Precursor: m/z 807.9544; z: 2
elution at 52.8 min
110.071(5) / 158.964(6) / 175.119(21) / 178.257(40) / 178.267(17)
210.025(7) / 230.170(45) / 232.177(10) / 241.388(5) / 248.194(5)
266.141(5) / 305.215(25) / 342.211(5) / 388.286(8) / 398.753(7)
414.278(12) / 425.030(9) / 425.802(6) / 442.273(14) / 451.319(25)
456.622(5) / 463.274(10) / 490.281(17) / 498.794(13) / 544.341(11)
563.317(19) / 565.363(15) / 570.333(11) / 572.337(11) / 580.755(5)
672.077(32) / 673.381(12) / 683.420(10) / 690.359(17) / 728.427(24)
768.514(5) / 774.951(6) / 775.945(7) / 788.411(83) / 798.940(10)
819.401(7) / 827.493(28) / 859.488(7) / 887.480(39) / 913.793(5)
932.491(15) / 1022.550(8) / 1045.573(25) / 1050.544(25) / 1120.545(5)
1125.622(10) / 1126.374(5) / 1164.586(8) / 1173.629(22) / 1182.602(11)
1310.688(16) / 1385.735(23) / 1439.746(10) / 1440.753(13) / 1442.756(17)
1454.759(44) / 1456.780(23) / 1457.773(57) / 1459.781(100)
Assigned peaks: 175.119 y1 +R; 490.281 y4 +MLA; 690.359 y6 +AE; 819.401 y7 +E; 932.491 y8 +L; 1045.573 y9 +L; 1173.629 y10 +Q; 442.273 b1 +[+304.2071]-H; 570.333 b2 +Q; 683.420 b3 +L; 463.274 b5++ +LE; 498.794 b6++ +A; 1125.622 b7 +E; 563.317 b7++; 342.211 y3-NH3; 414.278 a1; 798.940 p-H2O++; 110.071 immonium H; 305.215 intact tag
Interpretation: [+304.2071]-HQLLEAEMLAR
Estimated probability: 0.99
Chemical formula: C64[13C]7H120N18[15N]2O20S
Mass error: +3.6 ppm
Intensity explained: 24%
Bond coverage: 8 of 10
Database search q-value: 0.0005
Organism: Mus musculus
Precursor neutral mass: 1613.894 Da
Order not fixed by the main ion series: M8-A10

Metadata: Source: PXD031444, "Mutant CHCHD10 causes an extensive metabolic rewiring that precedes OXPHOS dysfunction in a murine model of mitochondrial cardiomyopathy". This one is from Mus musculus. Experimental condition: material: heart. Protease for the digest: trypsin. MS2 spectra: HCD, acquired on Orbitrap Fusion Lumos.